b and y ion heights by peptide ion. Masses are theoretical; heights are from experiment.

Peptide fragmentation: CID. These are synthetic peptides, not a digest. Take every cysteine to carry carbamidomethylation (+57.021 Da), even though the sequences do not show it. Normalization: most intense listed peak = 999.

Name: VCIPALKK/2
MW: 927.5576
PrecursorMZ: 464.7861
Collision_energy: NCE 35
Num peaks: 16
147.113 18 y(1)
260.106 528 b(2)
275.208 20 y(2)
278.694 2 y(5)++
335.237 7 y(6)++
373.190 189 b(3)
388.292 10 y(3)
391.733 1 b(7)++
415.252 286 y(7)++
459.329 13 y(4)
541.280 17 b(5)
556.382 999 y(5)
654.364 63 b(6)
669.466 794 y(6)
782.459 23 b(7)
829.496 93 y(7)

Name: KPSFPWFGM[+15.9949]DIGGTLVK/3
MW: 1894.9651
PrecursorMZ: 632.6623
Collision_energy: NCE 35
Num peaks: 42
226.155 33 b(2)
246.181 28 y(2)
259.171 4 y(5)++
279.158 4 b(5)++
287.682 4 y(6)++
313.187 6 b(3)
344.224 26 y(7)++
359.265 29 y(3)
372.197 33 b(6)++
445.732 47 b(7)++
460.255 345 b(4)
460.313 345 y(4)
474.242 56 b(8)++
475.255 115 y(9)++
503.766 137 y(10)++
517.334 174 y(5)
547.760 74 b(9)++
557.308 55 b(5)
574.356 999 y(6)
577.300 197 y(11)++
605.273 348 b(10)++
661.816 280 b(11)++
670.339 67 y(12)++
687.440 177 y(7)
690.326 78 b(12)++
718.837 449 b(13)++
718.866 449 y(13)++
743.388 242 b(6)
769.361 17 b(14)++
792.400 20 y(14)++
802.467 333 y(8)
825.903 44 b(15)++
875.437 157 b(16)++
884.442 24 y(16)++
890.456 221 b(7)
947.477 88 b(8)
949.502 74 y(9)
1006.524 186 y(10)
1094.513 17 b(9)
1153.592 23 y(11)
1209.540 26 b(10)
1322.624 2 b(11)

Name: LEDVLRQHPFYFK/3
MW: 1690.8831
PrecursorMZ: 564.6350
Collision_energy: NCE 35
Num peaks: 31
229.126 2 y(3)++
243.134 53 b(2)
294.181 24 y(2)
302.660 3 y(4)++
351.186 161 y(5)++
358.161 37 b(3)
363.711 6 b(6)++
419.716 9 y(6)++
427.740 6 b(7)++
457.229 36 b(4)
457.245 36 y(3)
496.270 164 b(8)++
544.796 13 b(9)++
570.313 3 b(5)
604.313 53 y(4)
618.330 113 b(10)++
618.338 113 y(9)++
667.872 146 y(10)++
699.862 115 b(11)++
701.366 249 y(5)
725.385 999 y(11)++
726.414 175 b(6)
773.396 244 b(12)++
789.907 344 y(12)++
838.425 12 y(6)
854.473 34 b(7)
966.483 7 y(7)
991.532 110 b(8)
1122.584 1 y(8)
1235.653 1 b(10)
1235.668 1 y(9)

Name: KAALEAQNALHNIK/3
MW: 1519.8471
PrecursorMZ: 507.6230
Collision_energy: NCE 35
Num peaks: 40
147.113 8 y(1)
200.139 30 b(2)
256.153 24 y(4)++
257.155 2 b(5)++
260.197 11 y(2)
271.176 8 b(3)
292.674 9 b(6)++
312.695 25 y(5)++
348.214 44 y(6)++
356.703 11 b(7)++
374.240 75 y(3)
384.261 33 b(4)
405.235 103 y(7)++
413.725 60 b(8)++
449.243 90 b(9)++
469.264 21 y(8)++
504.783 5 y(9)++
505.785 1 b(10)++
511.299 44 y(4)
513.303 44 b(5)
569.304 46 y(10)++
574.315 45 b(11)++
584.340 60 b(6)
624.383 239 y(5)
625.846 119 y(11)++
631.336 77 b(12)++
661.365 372 y(12)++
687.878 176 b(13)++
695.420 120 y(6)
696.883 999 y(13)++
712.399 50 b(7)
809.463 126 y(7)
826.442 45 b(8)
897.479 37 b(9)
937.521 10 y(8)
1008.559 10 y(9)
1010.563 16 b(10)
1137.601 4 y(10)
1147.622 1 b(11)
1250.685 1 y(11)

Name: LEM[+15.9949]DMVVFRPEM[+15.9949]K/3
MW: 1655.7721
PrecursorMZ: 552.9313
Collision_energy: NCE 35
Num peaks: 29
212.099 4 y(3)++
243.134 94 b(2)
294.148 34 y(2)
390.169 18 b(3)
412.210 17 y(6)++
423.191 18 y(3)
461.744 76 y(7)++
505.196 62 b(4)
511.279 82 y(8)++
520.244 82 y(4)
569.275 11 b(9)++
576.799 100 y(9)++
617.802 1 b(10)++
634.312 194 y(10)++
636.237 16 b(5)
676.345 200 y(5)
682.323 32 b(11)++
707.830 999 y(11)++
735.305 19 b(6)
755.841 12 b(12)++
772.351 216 y(12)++
823.413 10 y(6)
834.374 5 b(7)
922.482 12 y(7)
981.442 3 b(8)
1021.550 3 y(8)
1137.543 8 b(9)
1152.590 1 y(9)
1267.617 1 y(10)

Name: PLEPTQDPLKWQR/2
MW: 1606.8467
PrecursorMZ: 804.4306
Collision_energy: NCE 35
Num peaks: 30
303.178 28 y(2)
340.187 88 b(3)
414.248 10 y(6)++
437.239 14 b(4)
489.257 129 y(3)
535.791 33 y(8)++
538.287 27 b(5)
560.306 32 b(10)++
586.315 27 y(9)++
617.352 82 y(4)
634.841 853 y(10)++
653.346 23 b(11)++
666.346 56 b(6)
699.362 226 y(11)++
717.375 39 b(12)++
730.436 36 y(5)
755.904 135 y(12)++
781.373 577 b(7)
827.489 999 y(6)
878.425 9 b(8)
942.516 147 y(7)
991.509 24 b(9)
1070.574 47 y(8)
1119.604 60 b(10)
1171.622 18 y(9)
1268.675 380 y(10)
1305.684 25 b(11)
1397.717 40 y(11)
1433.742 48 b(12)
1510.801 3 y(12)

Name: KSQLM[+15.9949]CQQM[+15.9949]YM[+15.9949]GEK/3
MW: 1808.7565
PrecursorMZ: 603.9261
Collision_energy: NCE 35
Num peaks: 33
216.134 94 b(2)
229.142 31 b(4)++
240.610 115 y(4)++
276.155 131 y(2)
322.141 48 y(5)++
333.177 481 y(3)
344.193 139 b(3)
382.675 153 b(6)++
395.659 151 y(6)++
446.704 183 b(7)++
457.277 400 b(4)
459.688 232 y(7)++
480.212 414 y(4)
510.734 762 b(8)++
584.251 967 b(9)++
603.733 29 y(9)++
643.276 626 y(5)
665.783 134 b(10)++
677.251 598 y(10)++
733.793 281 y(11)++
739.301 535 b(11)++
764.343 242 b(6)
767.811 426 b(12)++
790.311 825 y(6)
797.822 151 y(12)++
832.333 999 b(13)++
841.338 142 y(13)++
892.402 307 b(7)
918.370 330 y(7)
1020.460 119 b(8)
1046.428 13 y(8)
1167.495 6 b(9)
1206.459 17 y(9)

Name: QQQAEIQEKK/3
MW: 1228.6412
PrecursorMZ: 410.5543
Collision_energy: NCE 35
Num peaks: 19
138.108 1 y(2)++
147.113 8 y(1)
202.629 4 y(3)++
257.124 4 b(2)
266.658 7 y(4)++
275.208 21 y(2)
323.200 41 y(5)++
385.183 15 b(3)
404.250 999 y(3)
423.240 60 y(7)++
487.269 64 y(8)++
532.309 7 y(4)
542.275 73 b(9)++
551.299 36 y(9)++
585.263 18 b(5)
645.393 6 y(5)
698.347 3 b(6)
774.436 1 y(6)
826.405 1 b(7)

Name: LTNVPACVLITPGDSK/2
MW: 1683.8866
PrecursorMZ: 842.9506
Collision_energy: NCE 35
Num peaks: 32
234.145 1 y(2)
329.182 59 b(3)
349.172 8 y(3)
406.193 7 y(4)
428.250 185 b(4)
465.269 2 y(9)++
503.246 268 y(5)
525.303 9 b(5)
545.284 4 y(10)++
596.340 13 b(6)
604.294 424 y(6)
629.329 61 y(12)++
678.863 33 y(13)++
717.378 78 y(7)
735.885 28 y(14)++
756.371 24 b(7)
786.409 11 y(15)++
830.462 80 y(8)
855.439 25 b(8)
929.530 24 y(9)
968.523 64 b(9)
1081.607 255 b(10)
1089.561 22 y(10)
1160.598 21 y(11)
1182.655 166 b(11)
1257.651 999 y(12)
1279.708 2 b(12)
1336.729 3 b(13)
1356.719 18 y(13)
1451.756 15 b(14)
1470.762 8 y(14)
1538.788 8 b(15)

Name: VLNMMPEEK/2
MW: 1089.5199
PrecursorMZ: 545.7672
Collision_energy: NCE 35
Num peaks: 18
213.160 200 b(2)
276.155 37 y(2)
317.149 2 y(5)++
327.203 133 b(3)
382.669 72 y(6)++
405.198 7 y(3)
439.691 116 y(7)++
458.243 104 b(4)
496.233 74 y(8)++
502.251 434 y(4)
589.284 190 b(5)
633.291 324 y(5)
686.336 5 b(6)
764.332 211 y(6)
815.379 36 b(7)
878.375 999 y(7)
944.422 30 b(8)
991.459 37 y(8)

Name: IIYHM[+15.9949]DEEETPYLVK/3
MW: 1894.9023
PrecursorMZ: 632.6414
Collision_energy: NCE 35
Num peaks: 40
227.175 100 b(2)
246.181 29 y(2)
264.152 2 b(4)++
310.194 111 y(5)++
359.265 29 y(3)
360.718 69 y(6)++
390.239 13 b(3)
395.184 19 b(6)++
425.239 18 y(7)++
459.705 203 b(7)++
489.761 32 y(8)++
522.329 40 y(4)
524.226 393 b(8)++
527.298 23 b(4)
554.282 5 y(9)++
588.747 551 b(9)++
611.796 50 y(10)++
619.381 618 y(5)
639.271 3 b(10)++
674.333 14 b(5)
685.313 30 y(11)++
687.798 14 b(11)++
720.429 418 y(6)
753.843 11 y(12)++
769.329 59 b(12)++
789.360 57 b(6)
835.374 999 y(13)++
849.472 280 y(7)
875.406 250 b(14)++
891.916 97 y(14)++
918.403 149 b(7)
978.514 97 y(8)
1047.445 125 b(8)
1107.557 6 y(9)
1176.488 48 b(9)
1222.584 1 y(10)
1277.535 24 b(10)
1369.619 6 y(11)
1374.588 1 b(11)
1506.678 1 y(12)

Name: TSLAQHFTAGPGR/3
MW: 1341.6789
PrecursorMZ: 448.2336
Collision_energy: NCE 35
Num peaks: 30
165.100 32 y(3)++
175.119 15 y(1)
189.087 692 b(2)
193.611 3 y(4)++
232.140 21 y(2)
302.171 135 b(3)
319.666 19 b(6)++
329.193 205 y(3)
353.188 56 y(7)++
373.208 165 b(4)
386.215 718 y(4)
443.725 1 b(8)++
457.252 583 y(5)
479.243 84 b(9)++
485.746 326 y(9)++
501.267 28 b(5)
507.754 70 b(10)++
556.280 18 b(11)++
558.299 404 y(6)
577.807 93 y(11)++
621.323 999 y(12)++
638.326 63 b(6)
705.368 92 y(7)
785.394 19 b(7)
842.427 45 y(8)
886.442 19 b(8)
957.479 12 b(9)
970.485 2 y(9)
1014.500 6 b(10)
1041.522 1 y(10)

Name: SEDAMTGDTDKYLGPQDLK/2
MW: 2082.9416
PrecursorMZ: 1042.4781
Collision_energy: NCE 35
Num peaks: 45
332.109 61 b(3)
375.224 92 y(3)
403.146 76 b(4)
503.282 21 y(4)
531.303 3 y(9)++
534.186 68 b(5)
576.230 1 b(11)++
588.817 5 y(10)++
600.335 278 y(5)
635.234 73 b(6)
639.340 101 y(11)++
657.357 999 y(6)
692.256 51 b(7)
714.303 26 b(13)++
725.365 22 y(13)++
770.441 491 y(7)
775.888 314 y(14)++
791.341 17 b(15)++
807.283 194 b(8)
841.409 265 y(15)++
855.370 40 b(16)++
876.927 843 y(16)++
908.330 84 b(9)
912.883 138 b(17)++
933.504 581 y(8)
934.441 809 y(17)++
969.425 72 b(18)++
1023.357 168 b(10)
1061.599 521 y(9)
1151.452 87 b(11)
1176.626 167 y(10)
1277.674 592 y(11)
1314.515 333 b(12)
1392.701 176 y(12)
1427.599 795 b(13)
1449.722 511 y(13)
1484.621 206 b(14)
1550.770 419 y(14)
1581.674 5 b(15)
1681.810 66 y(15)
1709.732 93 b(16)
1752.847 2 y(16)
1824.759 548 b(17)
1867.874 4 y(17)
1937.843 45 b(18)